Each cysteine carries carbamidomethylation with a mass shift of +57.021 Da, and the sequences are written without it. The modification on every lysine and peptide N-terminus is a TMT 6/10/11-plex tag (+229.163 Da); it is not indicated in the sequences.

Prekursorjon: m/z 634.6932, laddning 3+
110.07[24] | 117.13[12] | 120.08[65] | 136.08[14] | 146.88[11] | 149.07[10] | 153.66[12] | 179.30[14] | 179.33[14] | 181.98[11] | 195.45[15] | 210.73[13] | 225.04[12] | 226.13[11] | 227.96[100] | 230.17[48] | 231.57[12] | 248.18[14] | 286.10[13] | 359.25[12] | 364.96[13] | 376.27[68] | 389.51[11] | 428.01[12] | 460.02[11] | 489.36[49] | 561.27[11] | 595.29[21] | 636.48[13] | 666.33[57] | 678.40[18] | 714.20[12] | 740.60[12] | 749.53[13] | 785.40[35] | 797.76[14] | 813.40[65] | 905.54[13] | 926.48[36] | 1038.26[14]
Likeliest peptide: SYDAFLASESLIK, 0.99
Backbone bonds with an ion: 7 of 12
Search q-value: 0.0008
Order not shown by the fragments: S1-D3, S8-L11
What each peak is:
120.08 → immonium F
136.08 → immonium Y
230.17 → whole tag
359.25 → y1-NH3
376.27 → y1
489.36 → y2
595.29 → b3
666.33 → b4
785.40 → a5
813.40 → b5
905.54 → y6
926.48 → b6

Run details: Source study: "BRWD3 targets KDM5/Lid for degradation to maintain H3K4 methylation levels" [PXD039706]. Species: Drosophila melanogaster. Conditions of this sample: material: embryos; time: 18-24 h after egg laying; extract: anti-HA immunoprecipitation; mixed conditions: BRWD3-HA IP and Oregon-R control IP, 3 replicates each. Cleaved with trypsin. Instrument used: Orbitrap Fusion. Fragmentation used: HCD.